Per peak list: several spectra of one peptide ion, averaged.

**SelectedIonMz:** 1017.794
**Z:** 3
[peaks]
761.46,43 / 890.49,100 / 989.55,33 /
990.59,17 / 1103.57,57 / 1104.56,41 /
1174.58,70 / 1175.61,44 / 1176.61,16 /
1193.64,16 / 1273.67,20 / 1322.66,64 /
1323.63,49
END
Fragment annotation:
* 761.46 = y6
* 890.49 = y7 +E
* 989.55 = y8 +V
* 1103.57 = y9 +N
* 1174.58 = y10 +A
* 1273.67 = y11 +V
* 1193.64 = b11
* 1322.66 = b12 +E
* 990.59 = y8 13C
* 1104.56 = y9 13C
* 1175.61 = y10 13C
* 1323.63 = b12 13C
Best hit: KESFPEDTSTAEPTEEVANVEDQQSQR [0.90]
Mods: none
Calculated monoisotopic mass: 3050.3589 Da
Matched intensity: 97%
Bond coverage: 8 of 26

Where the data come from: Sample origin: Zea mays. How were the ions fragmented? By HCD. Fragment m/z values are accurate only to about 0.5.